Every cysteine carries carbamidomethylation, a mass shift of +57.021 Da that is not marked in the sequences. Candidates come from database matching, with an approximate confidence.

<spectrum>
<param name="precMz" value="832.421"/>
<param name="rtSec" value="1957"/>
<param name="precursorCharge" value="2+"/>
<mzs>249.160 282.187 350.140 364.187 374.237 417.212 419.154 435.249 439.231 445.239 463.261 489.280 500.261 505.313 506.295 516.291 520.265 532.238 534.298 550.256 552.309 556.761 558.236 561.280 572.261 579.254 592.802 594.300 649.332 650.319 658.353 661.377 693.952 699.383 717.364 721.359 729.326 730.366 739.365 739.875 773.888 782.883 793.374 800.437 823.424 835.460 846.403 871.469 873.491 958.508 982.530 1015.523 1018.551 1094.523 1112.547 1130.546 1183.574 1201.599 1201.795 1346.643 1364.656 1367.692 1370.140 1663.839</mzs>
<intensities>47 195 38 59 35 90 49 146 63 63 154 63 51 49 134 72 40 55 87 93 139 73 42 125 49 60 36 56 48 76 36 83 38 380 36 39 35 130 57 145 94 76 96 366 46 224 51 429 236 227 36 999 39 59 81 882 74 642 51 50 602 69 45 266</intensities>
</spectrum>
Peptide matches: {"VSLYADGSATFLTYR": "confident"}
PTMs: none; Intensity explained: 71%; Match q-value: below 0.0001; Neutral mass: 1662.827 Da
Matched peaks:
- 364.187: int SLY
- 439.231: y(3)
- 445.239: b(4)-H2O
- 463.261: b(4)
- 506.295: a(5)
- 516.291: b(5)-H2O
- 534.298: b(5)
- 552.309: y(4)
- 649.332: b(6)
- 699.383: y(5)
- 730.366: y(13)-H2O^2
- 739.365: y(13)^2
- 773.888: y(14)-H2O^2
- 782.883: y(14)^2
- 793.374: b(8)
- 800.437: y(6)
- 823.424: parent-H2O^2
- 846.403: b(9)-H2O
- 871.469: y(7)
- 958.508: y(8)
- 1015.523: y(9)
- 1094.523: b(11)-H2O
- 1112.547: b(11)
- 1130.546: y(10)
- 1183.574: y(11)-H2O
- 1201.599: y(11)
- 1346.643: y(12)-H2O
- 1364.656: y(12)
- 1663.839: parent

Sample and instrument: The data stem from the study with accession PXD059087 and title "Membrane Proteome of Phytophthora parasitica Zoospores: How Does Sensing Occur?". The sample originates from Phytophthora nicotianae. Sample details: material: zoospore flagella membrane fraction; time: zoospore stage; medium: V8 liquid medium, then 2% water agar for 7 days, zoospores released in water; extract: membrane-enriched (Mem-PER), SDS-PAGE gel band in-gel tryptic digest. Proteins were cut into peptides with trypsin. Analysis was carried out on timsTOF Pro.